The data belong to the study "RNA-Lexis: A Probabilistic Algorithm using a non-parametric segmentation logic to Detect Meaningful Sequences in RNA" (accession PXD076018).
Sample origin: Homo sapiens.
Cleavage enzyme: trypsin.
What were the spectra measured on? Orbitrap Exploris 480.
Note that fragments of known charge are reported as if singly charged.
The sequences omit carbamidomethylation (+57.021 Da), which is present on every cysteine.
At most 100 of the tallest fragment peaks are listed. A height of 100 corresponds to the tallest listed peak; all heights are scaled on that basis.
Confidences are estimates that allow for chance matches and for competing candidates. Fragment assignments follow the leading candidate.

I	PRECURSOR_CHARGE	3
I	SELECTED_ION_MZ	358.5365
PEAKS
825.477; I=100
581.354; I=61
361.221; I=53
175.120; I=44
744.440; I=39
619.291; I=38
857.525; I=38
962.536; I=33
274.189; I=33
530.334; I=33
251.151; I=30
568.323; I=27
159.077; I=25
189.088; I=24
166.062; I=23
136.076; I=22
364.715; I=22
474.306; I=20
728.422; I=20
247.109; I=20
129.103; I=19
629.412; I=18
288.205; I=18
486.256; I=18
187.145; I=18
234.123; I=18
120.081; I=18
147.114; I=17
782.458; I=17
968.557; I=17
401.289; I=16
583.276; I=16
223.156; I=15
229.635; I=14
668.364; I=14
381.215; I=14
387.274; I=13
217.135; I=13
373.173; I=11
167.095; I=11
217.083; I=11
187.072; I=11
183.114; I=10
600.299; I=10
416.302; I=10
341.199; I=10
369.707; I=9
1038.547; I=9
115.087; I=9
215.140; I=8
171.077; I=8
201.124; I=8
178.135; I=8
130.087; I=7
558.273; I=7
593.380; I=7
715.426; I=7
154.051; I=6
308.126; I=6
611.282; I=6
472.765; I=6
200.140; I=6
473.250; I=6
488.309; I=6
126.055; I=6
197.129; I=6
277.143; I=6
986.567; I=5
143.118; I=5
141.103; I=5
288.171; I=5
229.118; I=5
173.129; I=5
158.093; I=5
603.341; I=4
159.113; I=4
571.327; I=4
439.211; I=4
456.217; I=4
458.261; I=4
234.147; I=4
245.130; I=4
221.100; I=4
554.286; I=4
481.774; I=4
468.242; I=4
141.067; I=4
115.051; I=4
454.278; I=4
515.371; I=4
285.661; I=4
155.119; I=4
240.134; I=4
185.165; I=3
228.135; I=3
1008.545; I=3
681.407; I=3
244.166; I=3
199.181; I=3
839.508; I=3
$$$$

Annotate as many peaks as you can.
361.221 = y3+, 175.120 = y1+, 274.189 = y2+, 474.306 = y4+, 486.256 = b4+, 583.276 = b5-NH3+, 373.173 = b3+, 600.299 = b5+, 158.093 = y1-NH3+, 571.327 = y5-NH3+, 458.261 = a4+, 468.242 = b4-H2O+, 240.134 = b2-H2O+

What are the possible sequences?
KEDINLSVR
P(correct): 99%
Close rivals: -